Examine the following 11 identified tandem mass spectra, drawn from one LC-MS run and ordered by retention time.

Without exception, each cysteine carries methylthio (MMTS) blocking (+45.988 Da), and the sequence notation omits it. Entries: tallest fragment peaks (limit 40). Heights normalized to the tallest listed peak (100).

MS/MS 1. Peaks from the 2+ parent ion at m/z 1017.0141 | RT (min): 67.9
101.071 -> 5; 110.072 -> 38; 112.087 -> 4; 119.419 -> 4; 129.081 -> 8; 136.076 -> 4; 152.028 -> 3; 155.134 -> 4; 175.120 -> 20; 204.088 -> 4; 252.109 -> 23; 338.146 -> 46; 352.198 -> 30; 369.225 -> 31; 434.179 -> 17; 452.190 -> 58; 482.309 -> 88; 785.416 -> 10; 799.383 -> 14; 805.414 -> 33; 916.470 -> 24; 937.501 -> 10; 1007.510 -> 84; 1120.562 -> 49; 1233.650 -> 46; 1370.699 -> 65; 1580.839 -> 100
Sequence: EAHNPIHLTVDTSLQNSR isolated at M+1
Certainty: high
Monoisotopic mass: 2031.0134 Da
Protein match: Eukaryotic translation initiation factor 3 subunit F (EIF3F, A0A8V0ZBR5)
Identified fragments:
101.071 -> 5 = immonium Q; 110.072 -> 38 = immonium H; 112.087 -> 4 = immonium R-NH3; 119.419 -> 4 = ?; 129.081 -> 8 = ?; 136.076 -> 4 = ?; 152.028 -> 3 = ?; 155.134 -> 4 = ?; 175.120 -> 20 = y1; 204.088 -> 4 = ?; 252.109 -> 23 = int(HN); 338.146 -> 46 = b3; 352.198 -> 30 = int(HLT); 369.225 -> 31 = ?; 434.179 -> 17 = b4-H2O; 452.190 -> 58 = b4; 482.309 -> 88 = ?; 785.416 -> 10 = ?; 799.383 -> 14 = b7; 805.414 -> 33 = y7; 916.470 -> 24 = y16++; 937.501 -> 10 = ?; 1007.510 -> 84 = parent-H2O++; 1120.562 -> 49 = y10; 1233.650 -> 46 = y11; 1370.699 -> 65 = y12; 1580.839 -> 100 = y14

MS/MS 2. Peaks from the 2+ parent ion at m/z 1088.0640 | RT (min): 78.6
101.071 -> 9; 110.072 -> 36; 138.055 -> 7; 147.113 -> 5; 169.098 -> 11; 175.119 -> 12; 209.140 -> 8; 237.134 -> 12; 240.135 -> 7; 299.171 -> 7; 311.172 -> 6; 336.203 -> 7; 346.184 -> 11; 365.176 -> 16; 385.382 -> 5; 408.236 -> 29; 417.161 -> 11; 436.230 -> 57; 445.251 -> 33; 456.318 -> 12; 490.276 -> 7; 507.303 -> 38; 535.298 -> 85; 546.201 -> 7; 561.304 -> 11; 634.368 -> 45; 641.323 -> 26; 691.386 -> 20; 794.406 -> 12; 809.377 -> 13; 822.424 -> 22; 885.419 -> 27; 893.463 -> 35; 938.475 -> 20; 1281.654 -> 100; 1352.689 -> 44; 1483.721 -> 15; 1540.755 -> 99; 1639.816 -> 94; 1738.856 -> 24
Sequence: VAQHVVGMAPLSVGGPGGDVGGGR isolated at M+1
Certainty: high
Monoisotopic mass: 2173.1062 Da
Protein match: Translation elongation factor EFTs/EF1B dimerisation domain-containing protein (A0A8V1A944)
Identified fragments:
101.071 -> 9 = immonium Q; 110.072 -> 36 = immonium H; 138.055 -> 7 = ?; 147.113 -> 5 = ?; 169.098 -> 11 = int(AP); 175.119 -> 12 = y1; 209.140 -> 8 = int(HV-CO); 237.134 -> 12 = int(HV); 240.135 -> 7 = ?; 299.171 -> 7 = b3; 311.172 -> 6 = int(VGGP); 336.203 -> 7 = int(HVV); 346.184 -> 11 = y4; 365.176 -> 16 = ?; 385.382 -> 5 = ?; 408.236 -> 29 = a4; 417.161 -> 11 = ?; 436.230 -> 57 = b4; 445.251 -> 33 = y5; 456.318 -> 12 = ?; 490.276 -> 7 = ?; 507.303 -> 38 = a5; 535.298 -> 85 = b5; 546.201 -> 7 = ?; 561.304 -> 11 = ?; 634.368 -> 45 = b6; 641.323 -> 26 = y15++; 691.386 -> 20 = b7; 794.406 -> 12 = ?; 809.377 -> 13 = ?; 822.424 -> 22 = b8; 885.419 -> 27 = y11; 893.463 -> 35 = b9; 938.475 -> 20 = y21++; 1281.654 -> 100 = y15; 1352.689 -> 44 = y16; 1483.721 -> 15 = y17; 1540.755 -> 99 = y18; 1639.816 -> 94 = y19; 1738.856 -> 24 = ?

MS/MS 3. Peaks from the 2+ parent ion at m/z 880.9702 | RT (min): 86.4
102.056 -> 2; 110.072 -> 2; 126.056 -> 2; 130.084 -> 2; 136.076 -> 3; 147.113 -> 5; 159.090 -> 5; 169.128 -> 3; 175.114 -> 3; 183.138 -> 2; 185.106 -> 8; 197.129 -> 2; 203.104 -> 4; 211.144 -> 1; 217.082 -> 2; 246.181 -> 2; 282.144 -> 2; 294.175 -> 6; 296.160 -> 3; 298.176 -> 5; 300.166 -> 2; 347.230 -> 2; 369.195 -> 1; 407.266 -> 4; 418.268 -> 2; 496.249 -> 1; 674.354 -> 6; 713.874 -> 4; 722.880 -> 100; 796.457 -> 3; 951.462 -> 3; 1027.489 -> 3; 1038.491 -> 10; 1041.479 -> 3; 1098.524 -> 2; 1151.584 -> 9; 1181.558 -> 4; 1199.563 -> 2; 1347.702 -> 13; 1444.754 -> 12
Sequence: TTLPPVLSTESSEATVK isolated at M+1
Certainty: very high
Monoisotopic mass: 1758.9251 Da
Identified fragments:
102.056 -> 2 = immonium E; 110.072 -> 2 = ?; 126.056 -> 2 = ?; 130.084 -> 2 = y1-NH3; 136.076 -> 3 = ?; 147.113 -> 5 = y1; 159.090 -> 5 = ?; 169.128 -> 3 = ?; 175.114 -> 3 = ?; 183.138 -> 2 = ?; 185.106 -> 8 = ?; 197.129 -> 2 = int(PV); 203.104 -> 4 = b2; 211.144 -> 1 = int(LP); 217.082 -> 2 = int(ES); 246.181 -> 2 = y2; 282.144 -> 2 = ?; 294.175 -> 6 = ?; 296.160 -> 3 = ?; 298.176 -> 5 = b3-H2O; 300.166 -> 2 = ?; 347.230 -> 2 = y3; 369.195 -> 1 = ?; 407.266 -> 4 = int(LPPV); 418.268 -> 2 = y4; 496.249 -> 1 = ?; 674.354 -> 6 = y13++; 713.874 -> 4 = y14-H2O++; 722.880 -> 100 = y14++; 796.457 -> 3 = ?; 951.462 -> 3 = y9; 1027.489 -> 3 = ?; 1038.491 -> 10 = y10; 1041.479 -> 3 = ?; 1098.524 -> 2 = ?; 1151.584 -> 9 = y11; 1181.558 -> 4 = ?; 1199.563 -> 2 = ?; 1347.702 -> 13 = y13; 1444.754 -> 12 = y14

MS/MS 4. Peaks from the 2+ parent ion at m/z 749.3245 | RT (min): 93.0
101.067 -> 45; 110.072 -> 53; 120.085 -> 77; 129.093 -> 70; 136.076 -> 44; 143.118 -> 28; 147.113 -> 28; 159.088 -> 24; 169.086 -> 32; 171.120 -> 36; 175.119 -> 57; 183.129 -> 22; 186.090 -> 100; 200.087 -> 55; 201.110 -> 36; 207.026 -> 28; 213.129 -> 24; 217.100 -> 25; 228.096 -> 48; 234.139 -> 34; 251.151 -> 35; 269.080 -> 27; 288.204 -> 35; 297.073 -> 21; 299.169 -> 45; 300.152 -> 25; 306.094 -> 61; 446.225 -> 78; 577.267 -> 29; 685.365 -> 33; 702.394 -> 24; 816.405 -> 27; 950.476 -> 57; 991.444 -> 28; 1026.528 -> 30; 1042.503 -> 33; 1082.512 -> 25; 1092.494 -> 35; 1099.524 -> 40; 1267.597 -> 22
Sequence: GCVVTAVEDMPDSK isolated at M+1
Certainty: very high
Monoisotopic mass: 1495.6357 Da
Identified fragments:
101.067 -> 45 = ?; 110.072 -> 53 = ?; 120.085 -> 77 = ?; 129.093 -> 70 = ?; 136.076 -> 44 = ?; 143.118 -> 28 = ?; 147.113 -> 28 = y1; 159.088 -> 24 = ?; 169.086 -> 32 = ?; 171.120 -> 36 = ?; 175.119 -> 57 = ?; 183.129 -> 22 = ?; 186.090 -> 100 = ?; 200.087 -> 55 = ?; 201.110 -> 36 = ?; 207.026 -> 28 = b2; 213.129 -> 24 = ?; 217.100 -> 25 = ?; 228.096 -> 48 = ?; 234.139 -> 34 = ?; 251.151 -> 35 = ?; 269.080 -> 27 = ?; 288.204 -> 35 = ?; 297.073 -> 21 = ?; 299.169 -> 45 = ?; 300.152 -> 25 = ?; 306.094 -> 61 = b3; 446.225 -> 78 = y4; 577.267 -> 29 = y5; 685.365 -> 33 = ?; 702.394 -> 24 = ?; 816.405 -> 27 = ?; 950.476 -> 57 = ?; 991.444 -> 28 = y9; 1026.528 -> 30 = ?; 1042.503 -> 33 = ?; 1082.512 -> 25 = ?; 1092.494 -> 35 = y10; 1099.524 -> 40 = ?; 1267.597 -> 22 = ?

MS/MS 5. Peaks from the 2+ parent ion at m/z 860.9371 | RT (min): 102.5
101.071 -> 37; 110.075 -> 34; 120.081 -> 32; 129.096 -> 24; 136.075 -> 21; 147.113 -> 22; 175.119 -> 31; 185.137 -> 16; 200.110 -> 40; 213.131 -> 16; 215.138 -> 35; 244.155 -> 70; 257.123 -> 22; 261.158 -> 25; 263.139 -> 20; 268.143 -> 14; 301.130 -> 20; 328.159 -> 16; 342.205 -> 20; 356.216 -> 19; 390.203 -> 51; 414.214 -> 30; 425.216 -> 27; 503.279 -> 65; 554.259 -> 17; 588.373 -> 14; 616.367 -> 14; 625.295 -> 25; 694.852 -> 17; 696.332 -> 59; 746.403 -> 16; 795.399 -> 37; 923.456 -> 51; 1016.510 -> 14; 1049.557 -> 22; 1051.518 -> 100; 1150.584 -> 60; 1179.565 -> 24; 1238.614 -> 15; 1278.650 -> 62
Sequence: ELAQQVQQVAAEYSR isolated at M+1
Certainty: very high
Monoisotopic mass: 1718.8588 Da
Identified fragments:
101.071 -> 37 = immonium Q; 110.075 -> 34 = ?; 120.081 -> 32 = ?; 129.096 -> 24 = ?; 136.075 -> 21 = immonium Y; 147.113 -> 22 = ?; 175.119 -> 31 = y1; 185.137 -> 16 = ?; 200.110 -> 40 = ?; 213.131 -> 16 = ?; 215.138 -> 35 = a2; 244.155 -> 70 = ?; 257.123 -> 22 = int(QQ); 261.158 -> 25 = ?; 263.139 -> 20 = ?; 268.143 -> 14 = ?; 301.130 -> 20 = ?; 328.159 -> 16 = int(AQQ); 342.205 -> 20 = ?; 356.216 -> 19 = ?; 390.203 -> 51 = ?; 414.214 -> 30 = ?; 425.216 -> 27 = y3; 503.279 -> 65 = ?; 554.259 -> 17 = y4; 588.373 -> 14 = ?; 616.367 -> 14 = ?; 625.295 -> 25 = y5; 694.852 -> 17 = y12-H2O++; 696.332 -> 59 = y6; 746.403 -> 16 = ?; 795.399 -> 37 = y7; 923.456 -> 51 = y8; 1016.510 -> 14 = ?; 1049.557 -> 22 = ?; 1051.518 -> 100 = y9; 1150.584 -> 60 = y10; 1179.565 -> 24 = ?; 1238.614 -> 15 = ?; 1278.650 -> 62 = y11

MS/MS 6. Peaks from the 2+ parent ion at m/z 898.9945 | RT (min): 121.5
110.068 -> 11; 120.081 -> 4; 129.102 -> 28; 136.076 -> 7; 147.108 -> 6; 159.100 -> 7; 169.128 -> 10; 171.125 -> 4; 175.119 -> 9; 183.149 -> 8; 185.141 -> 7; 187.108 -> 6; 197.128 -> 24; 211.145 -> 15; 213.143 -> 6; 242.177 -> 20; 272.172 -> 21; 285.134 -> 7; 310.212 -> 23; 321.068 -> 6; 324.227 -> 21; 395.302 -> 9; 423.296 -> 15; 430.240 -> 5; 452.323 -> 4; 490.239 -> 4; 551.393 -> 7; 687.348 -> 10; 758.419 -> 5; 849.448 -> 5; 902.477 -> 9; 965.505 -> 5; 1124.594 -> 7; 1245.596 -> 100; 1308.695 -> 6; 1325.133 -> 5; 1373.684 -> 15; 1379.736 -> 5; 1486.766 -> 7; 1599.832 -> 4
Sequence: VPILKPMDLMVEASPR isolated at M+1
Certainty: very high
Monoisotopic mass: 1794.9736 Da
Protein match: Serine/threonine-protein phosphatase 2A 55 kDa regulatory subunit B delta isoform (PPP2R2D, Q5ZIY5)
Identified fragments:
110.068 -> 11 = ?; 120.081 -> 4 = ?; 129.102 -> 28 = ?; 136.076 -> 7 = ?; 147.108 -> 6 = ?; 159.100 -> 7 = ?; 169.128 -> 10 = ?; 171.125 -> 4 = ?; 175.119 -> 9 = y1; 183.149 -> 8 = int(PI-CO); 185.141 -> 7 = ?; 187.108 -> 6 = ?; 197.128 -> 24 = b2; 211.145 -> 15 = int(PI); 213.143 -> 6 = ?; 242.177 -> 20 = ?; 272.172 -> 21 = y2; 285.134 -> 7 = ?; 310.212 -> 23 = b3; 321.068 -> 6 = ?; 324.227 -> 21 = int(PIL); 395.302 -> 9 = a4; 423.296 -> 15 = b4; 430.240 -> 5 = y4; 452.323 -> 4 = int(PILK); 490.239 -> 4 = ?; 551.393 -> 7 = b5; 687.348 -> 10 = y12++; 758.419 -> 5 = ?; 849.448 -> 5 = ?; 902.477 -> 9 = y8; 965.505 -> 5 = ?; 1124.594 -> 7 = ?; 1245.596 -> 100 = y11; 1308.695 -> 6 = ?; 1325.133 -> 5 = ?; 1373.684 -> 15 = y12; 1379.736 -> 5 = ?; 1486.766 -> 7 = y13; 1599.832 -> 4 = y14

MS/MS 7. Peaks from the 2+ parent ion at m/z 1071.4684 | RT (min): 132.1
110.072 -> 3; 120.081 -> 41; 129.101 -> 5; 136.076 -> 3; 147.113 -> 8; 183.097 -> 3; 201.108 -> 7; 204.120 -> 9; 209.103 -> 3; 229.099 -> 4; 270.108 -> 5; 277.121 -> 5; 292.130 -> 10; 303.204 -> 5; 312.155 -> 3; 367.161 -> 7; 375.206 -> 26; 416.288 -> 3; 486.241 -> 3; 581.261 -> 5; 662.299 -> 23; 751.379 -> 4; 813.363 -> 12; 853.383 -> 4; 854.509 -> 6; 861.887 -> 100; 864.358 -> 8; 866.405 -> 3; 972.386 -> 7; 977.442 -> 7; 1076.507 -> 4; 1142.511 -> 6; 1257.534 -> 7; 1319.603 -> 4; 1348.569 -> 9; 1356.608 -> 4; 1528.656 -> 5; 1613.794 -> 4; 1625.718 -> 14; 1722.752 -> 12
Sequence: GLFDEEMNEVLSDPSDDTK isolated at M+1
Certainty: high
Monoisotopic mass: 2139.9154 Da
Protein match: Desmoplakin spectrin-like domain-containing protein (LOC107050955, A0A8V0Y0I0)
Identified fragments:
110.072 -> 3 = ?; 120.081 -> 41 = immonium F; 129.101 -> 5 = y1-H2O; 136.076 -> 3 = ?; 147.113 -> 8 = y1; 183.097 -> 3 = ?; 201.108 -> 7 = ?; 204.120 -> 9 = ?; 209.103 -> 3 = ?; 229.099 -> 4 = ?; 270.108 -> 5 = ?; 277.121 -> 5 = ?; 292.130 -> 10 = ?; 303.204 -> 5 = ?; 312.155 -> 3 = ?; 367.161 -> 7 = ?; 375.206 -> 26 = ?; 416.288 -> 3 = ?; 486.241 -> 3 = ?; 581.261 -> 5 = ?; 662.299 -> 23 = y6; 751.379 -> 4 = ?; 813.363 -> 12 = ?; 853.383 -> 4 = ?; 854.509 -> 6 = ?; 861.887 -> 100 = ?; 864.358 -> 8 = y8; 866.405 -> 3 = ?; 972.386 -> 7 = ?; 977.442 -> 7 = y9; 1076.507 -> 4 = y10; 1142.511 -> 6 = ?; 1257.534 -> 7 = ?; 1319.603 -> 4 = y12; 1348.569 -> 9 = ?; 1356.608 -> 4 = ?; 1528.656 -> 5 = ?; 1613.794 -> 4 = ?; 1625.718 -> 14 = ?; 1722.752 -> 12 = ?

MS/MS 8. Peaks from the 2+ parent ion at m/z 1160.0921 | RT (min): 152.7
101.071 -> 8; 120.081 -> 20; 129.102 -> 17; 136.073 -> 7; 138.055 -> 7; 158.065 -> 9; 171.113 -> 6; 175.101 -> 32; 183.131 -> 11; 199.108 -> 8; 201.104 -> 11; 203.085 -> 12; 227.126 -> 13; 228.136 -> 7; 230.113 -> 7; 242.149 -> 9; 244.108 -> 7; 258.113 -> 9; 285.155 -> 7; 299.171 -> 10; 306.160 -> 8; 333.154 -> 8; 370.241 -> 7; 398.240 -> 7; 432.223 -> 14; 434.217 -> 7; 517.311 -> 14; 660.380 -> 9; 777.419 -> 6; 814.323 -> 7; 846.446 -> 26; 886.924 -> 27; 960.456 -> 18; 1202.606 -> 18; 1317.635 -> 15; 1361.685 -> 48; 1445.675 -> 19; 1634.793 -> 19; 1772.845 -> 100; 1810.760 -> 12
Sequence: VGIGAFPTEQDNEIGELLQMR isolated at M+2
Certainty: high
Monoisotopic mass: 2316.1420 Da
Protein match: Adenylosuccinate synthetase isozyme 2 (ADSS2, Q5ZJL5)
Identified fragments:
101.071 -> 8 = immonium Q; 120.081 -> 20 = immonium F; 129.102 -> 17 = a2; 136.073 -> 7 = ?; 138.055 -> 7 = ?; 158.065 -> 9 = ?; 171.113 -> 6 = int(GI); 175.101 -> 32 = ?; 183.131 -> 11 = ?; 199.108 -> 8 = int(PT); 201.104 -> 11 = ?; 203.085 -> 12 = ?; 227.126 -> 13 = ?; 228.136 -> 7 = int(GIG); 230.113 -> 7 = ?; 242.149 -> 9 = int(LQ); 244.108 -> 7 = ?; 258.113 -> 9 = ?; 285.155 -> 7 = ?; 299.171 -> 10 = int(GIGA); 306.160 -> 8 = y2; 333.154 -> 8 = ?; 370.241 -> 7 = a5; 398.240 -> 7 = b5; 432.223 -> 14 = ?; 434.217 -> 7 = y3; 517.311 -> 14 = ?; 660.380 -> 9 = y5; 777.419 -> 6 = ?; 814.323 -> 7 = ?; 846.446 -> 26 = y7; 886.924 -> 27 = y15++; 960.456 -> 18 = y16++; 1202.606 -> 18 = y10; 1317.635 -> 15 = y11; 1361.685 -> 48 = ?; 1445.675 -> 19 = ?; 1634.793 -> 19 = ?; 1772.845 -> 100 = y15; 1810.760 -> 12 = ?

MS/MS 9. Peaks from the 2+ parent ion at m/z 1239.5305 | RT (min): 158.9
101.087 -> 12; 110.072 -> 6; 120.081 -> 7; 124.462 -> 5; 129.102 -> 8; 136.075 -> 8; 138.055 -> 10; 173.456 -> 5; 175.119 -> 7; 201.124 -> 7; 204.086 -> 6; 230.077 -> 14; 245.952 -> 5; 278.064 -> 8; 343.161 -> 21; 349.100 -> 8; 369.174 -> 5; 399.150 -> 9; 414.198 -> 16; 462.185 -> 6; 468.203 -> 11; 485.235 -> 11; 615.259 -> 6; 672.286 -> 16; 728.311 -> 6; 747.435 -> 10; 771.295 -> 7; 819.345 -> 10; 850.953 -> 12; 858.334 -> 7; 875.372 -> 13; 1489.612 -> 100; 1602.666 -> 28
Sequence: DNLAACQLLPEDQSNFGFCTAK isolated at M+1
Certainty: high
Monoisotopic mass: 2476.0531 Da
Protein match: Alpha 2-HS glycoprotein (AHSG, A0A8V0YUT8)
Identified fragments:
101.087 -> 12 = ?; 110.072 -> 6 = ?; 120.081 -> 7 = immonium F; 124.462 -> 5 = ?; 129.102 -> 8 = y1-H2O; 136.075 -> 8 = ?; 138.055 -> 10 = ?; 173.456 -> 5 = ?; 175.119 -> 7 = ?; 201.124 -> 7 = y2-NH3; 204.086 -> 6 = ?; 230.077 -> 14 = b2; 245.952 -> 5 = ?; 278.064 -> 8 = int(CQ); 343.161 -> 21 = b3; 349.100 -> 8 = int(ACQ); 369.174 -> 5 = ?; 399.150 -> 9 = ?; 414.198 -> 16 = b4; 462.185 -> 6 = int(ACQL); 468.203 -> 11 = ?; 485.235 -> 11 = b5; 615.259 -> 6 = y5; 672.286 -> 16 = y6; 728.311 -> 6 = ?; 747.435 -> 10 = ?; 771.295 -> 7 = ?; 819.345 -> 10 = y7; 850.953 -> 12 = ?; 858.334 -> 7 = b8-NH3; 875.372 -> 13 = b8; 1489.612 -> 100 = y13; 1602.666 -> 28 = y14

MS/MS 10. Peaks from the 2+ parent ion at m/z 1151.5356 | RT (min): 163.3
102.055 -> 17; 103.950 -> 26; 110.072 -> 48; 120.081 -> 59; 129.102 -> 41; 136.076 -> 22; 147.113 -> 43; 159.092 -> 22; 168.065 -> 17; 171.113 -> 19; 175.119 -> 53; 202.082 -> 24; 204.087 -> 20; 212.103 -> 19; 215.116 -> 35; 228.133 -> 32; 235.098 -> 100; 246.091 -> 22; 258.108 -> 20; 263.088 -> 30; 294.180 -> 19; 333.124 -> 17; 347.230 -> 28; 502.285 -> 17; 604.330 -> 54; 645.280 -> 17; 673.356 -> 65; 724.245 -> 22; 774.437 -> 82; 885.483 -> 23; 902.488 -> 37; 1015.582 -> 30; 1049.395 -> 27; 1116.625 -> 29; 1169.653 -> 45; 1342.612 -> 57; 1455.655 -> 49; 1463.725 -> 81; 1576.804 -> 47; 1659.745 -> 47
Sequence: CIESNMLTDMTLQGIEQISK isolated at M+2
Certainty: very high
Monoisotopic mass: 2299.0568 Da
Protein match: 3'-5' exoribonuclease (POLR2A, A0A8V0X8E6)
Identified fragments:
102.055 -> 17 = immonium E; 103.950 -> 26 = ?; 110.072 -> 48 = ?; 120.081 -> 59 = ?; 129.102 -> 41 = y1-H2O; 136.076 -> 22 = ?; 147.113 -> 43 = y1; 159.092 -> 22 = ?; 168.065 -> 17 = ?; 171.113 -> 19 = ?; 175.119 -> 53 = ?; 202.082 -> 24 = ?; 204.087 -> 20 = ?; 212.103 -> 19 = ?; 215.116 -> 35 = ?; 228.133 -> 32 = ?; 235.098 -> 100 = ?; 246.091 -> 22 = ?; 258.108 -> 20 = ?; 263.088 -> 30 = b2; 294.180 -> 19 = ?; 333.124 -> 17 = int(SNM); 347.230 -> 28 = y3; 502.285 -> 17 = ?; 604.330 -> 54 = y5; 645.280 -> 17 = ?; 673.356 -> 65 = ?; 724.245 -> 22 = b6; 774.437 -> 82 = y7; 885.483 -> 23 = y8-NH3; 902.488 -> 37 = y8; 1015.582 -> 30 = y9; 1049.395 -> 27 = ?; 1116.625 -> 29 = y10; 1169.653 -> 45 = ?; 1342.612 -> 57 = ?; 1455.655 -> 49 = ?; 1463.725 -> 81 = y13; 1576.804 -> 47 = y14; 1659.745 -> 47 = ?

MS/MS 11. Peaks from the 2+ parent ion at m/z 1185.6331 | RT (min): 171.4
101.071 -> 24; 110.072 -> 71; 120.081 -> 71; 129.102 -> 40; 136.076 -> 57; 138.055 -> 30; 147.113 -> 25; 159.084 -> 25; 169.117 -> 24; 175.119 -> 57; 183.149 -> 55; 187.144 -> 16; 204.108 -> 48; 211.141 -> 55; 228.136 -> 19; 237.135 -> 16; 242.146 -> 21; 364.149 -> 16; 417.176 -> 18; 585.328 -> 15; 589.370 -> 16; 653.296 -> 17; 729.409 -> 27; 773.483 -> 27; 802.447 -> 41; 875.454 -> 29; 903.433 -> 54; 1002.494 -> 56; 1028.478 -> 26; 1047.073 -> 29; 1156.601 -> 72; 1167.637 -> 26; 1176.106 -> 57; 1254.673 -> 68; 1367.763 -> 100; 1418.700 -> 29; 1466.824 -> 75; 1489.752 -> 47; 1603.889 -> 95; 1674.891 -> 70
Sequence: FESAFLAHVLSQHEALLSTIR isolated at M+1
Certainty: very high
Monoisotopic mass: 2368.2539 Da
Protein match: ATP synthase subunit alpha (ATP5F1AW, A0A8V0YK12)
Identified fragments:
101.071 -> 24 = immonium Q; 110.072 -> 71 = immonium H; 120.081 -> 71 = immonium F; 129.102 -> 40 = ?; 136.076 -> 57 = ?; 138.055 -> 30 = ?; 147.113 -> 25 = ?; 159.084 -> 25 = ?; 169.117 -> 24 = ?; 175.119 -> 57 = y1; 183.149 -> 55 = ?; 187.144 -> 16 = ?; 204.108 -> 48 = ?; 211.141 -> 55 = ?; 228.136 -> 19 = ?; 237.135 -> 16 = int(HV); 242.146 -> 21 = ?; 364.149 -> 16 = b3; 417.176 -> 18 = b4-H2O; 585.328 -> 15 = ?; 589.370 -> 16 = y5; 653.296 -> 17 = ?; 729.409 -> 27 = ?; 773.483 -> 27 = y7; 802.447 -> 41 = y14++; 875.454 -> 29 = ?; 903.433 -> 54 = b8; 1002.494 -> 56 = b9; 1028.478 -> 26 = ?; 1047.073 -> 29 = y19++; 1156.601 -> 72 = ?; 1167.637 -> 26 = y10; 1176.106 -> 57 = ?; 1254.673 -> 68 = y11; 1367.763 -> 100 = y12; 1418.700 -> 29 = ?; 1466.824 -> 75 = y13; 1489.752 -> 47 = ?; 1603.889 -> 95 = y14; 1674.891 -> 70 = ?

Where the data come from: The sample is from Gallus gallus. Sample conditions: strain: specific-pathogen-free White Leghorn; material: spleen; time: 4 days post-infection. Digest: trypsin. Measured on Q Exactive.